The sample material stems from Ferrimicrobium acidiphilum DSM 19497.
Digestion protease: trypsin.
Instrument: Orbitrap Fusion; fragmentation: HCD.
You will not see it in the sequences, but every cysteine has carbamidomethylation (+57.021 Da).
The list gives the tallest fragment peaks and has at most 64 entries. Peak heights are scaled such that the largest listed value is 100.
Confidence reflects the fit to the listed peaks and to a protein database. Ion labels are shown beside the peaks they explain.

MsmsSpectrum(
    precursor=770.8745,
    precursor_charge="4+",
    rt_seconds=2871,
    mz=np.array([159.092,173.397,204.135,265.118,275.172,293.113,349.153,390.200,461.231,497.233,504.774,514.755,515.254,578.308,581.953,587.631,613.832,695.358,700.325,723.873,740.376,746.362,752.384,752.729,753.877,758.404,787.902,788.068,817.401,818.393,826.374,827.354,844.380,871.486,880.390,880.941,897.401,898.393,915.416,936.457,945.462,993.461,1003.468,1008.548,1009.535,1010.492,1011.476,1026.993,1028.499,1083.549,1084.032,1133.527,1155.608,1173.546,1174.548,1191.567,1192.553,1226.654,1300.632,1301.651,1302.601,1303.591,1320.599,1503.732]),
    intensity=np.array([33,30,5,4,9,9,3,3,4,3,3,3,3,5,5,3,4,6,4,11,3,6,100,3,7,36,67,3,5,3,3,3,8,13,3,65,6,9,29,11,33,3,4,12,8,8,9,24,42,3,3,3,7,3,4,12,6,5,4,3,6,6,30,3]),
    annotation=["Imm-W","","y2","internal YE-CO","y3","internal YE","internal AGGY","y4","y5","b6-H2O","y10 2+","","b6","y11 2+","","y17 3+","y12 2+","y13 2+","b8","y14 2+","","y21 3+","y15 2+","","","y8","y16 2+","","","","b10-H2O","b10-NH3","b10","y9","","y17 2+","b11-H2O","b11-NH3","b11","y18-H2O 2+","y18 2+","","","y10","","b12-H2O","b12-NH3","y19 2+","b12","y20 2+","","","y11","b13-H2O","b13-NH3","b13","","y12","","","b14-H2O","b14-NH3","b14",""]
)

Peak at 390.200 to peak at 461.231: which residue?
The gap is 71.031, which matches alanine (A), residue mass 71.037.

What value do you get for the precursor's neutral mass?
Mass (neutral) 3079.469 Da, computed as (m/z − 1.00728) × 4.

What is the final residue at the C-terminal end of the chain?
K, lysine.

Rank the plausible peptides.
AN[Deamidated]GSIANASGALYEWAGGYAFHLPTVADAGK
P(correct): 90%

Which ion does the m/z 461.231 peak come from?
mz=461.231; ion=y5; description=the last 5 residues (ADAGK), charge 1+